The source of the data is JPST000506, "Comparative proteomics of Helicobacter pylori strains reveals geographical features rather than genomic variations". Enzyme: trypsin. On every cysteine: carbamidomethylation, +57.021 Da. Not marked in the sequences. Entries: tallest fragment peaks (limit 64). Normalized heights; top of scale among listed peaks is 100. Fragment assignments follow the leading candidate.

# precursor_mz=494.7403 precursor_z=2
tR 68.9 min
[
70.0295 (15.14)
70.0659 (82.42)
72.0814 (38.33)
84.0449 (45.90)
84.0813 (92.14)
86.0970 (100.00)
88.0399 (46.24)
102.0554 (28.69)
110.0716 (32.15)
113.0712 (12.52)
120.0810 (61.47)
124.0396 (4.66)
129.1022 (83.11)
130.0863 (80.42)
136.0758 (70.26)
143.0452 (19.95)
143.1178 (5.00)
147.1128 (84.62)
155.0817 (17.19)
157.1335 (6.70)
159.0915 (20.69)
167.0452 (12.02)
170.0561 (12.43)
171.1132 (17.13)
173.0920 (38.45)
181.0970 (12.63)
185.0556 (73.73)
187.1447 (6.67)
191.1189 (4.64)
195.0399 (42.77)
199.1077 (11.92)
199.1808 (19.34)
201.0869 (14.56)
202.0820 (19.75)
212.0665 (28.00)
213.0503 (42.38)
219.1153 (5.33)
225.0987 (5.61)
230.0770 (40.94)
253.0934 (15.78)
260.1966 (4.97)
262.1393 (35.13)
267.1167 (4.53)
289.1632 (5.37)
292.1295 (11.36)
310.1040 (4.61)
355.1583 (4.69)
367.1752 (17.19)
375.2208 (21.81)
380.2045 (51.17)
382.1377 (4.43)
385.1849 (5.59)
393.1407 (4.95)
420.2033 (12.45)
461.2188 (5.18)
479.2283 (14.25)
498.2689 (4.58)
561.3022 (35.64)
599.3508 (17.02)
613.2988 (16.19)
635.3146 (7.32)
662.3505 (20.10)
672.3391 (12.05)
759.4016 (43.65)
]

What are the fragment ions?
y1 +K = 147.1128, y2 +D = 262.1393, y3 +L = 375.2208, y4 +W = 561.3022, y5 +T = 662.3505, y6 +P = 759.4016, y6^2+ = 380.2045, b2 +DN = 230.0770, y1-18 = 129.1022, y1-17 = 130.0863, b2-18 = 212.0665, b2-17 = 213.0503, b3-17 = 310.1040, a1 = 88.0399, a2 = 202.0820, internal PT-28 = 171.1132, internal PT-18 = 181.0970, internal PT = 199.1077, internal PTW-18 = 367.1752, internal PTW = 385.1849, internal PTWL = 498.2689, internal PTWLD = 613.2988, P immonium = 70.0659, K-17 immonium = 84.0813, L/I immonium = 86.0970, W immonium = 159.0915

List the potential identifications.
1) DNPTWLDK - almost certain

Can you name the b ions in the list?
b2.

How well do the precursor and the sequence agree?
Calculation gives m/z 494.7404, hence an error of -0.1 ppm.

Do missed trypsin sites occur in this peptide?
It has none.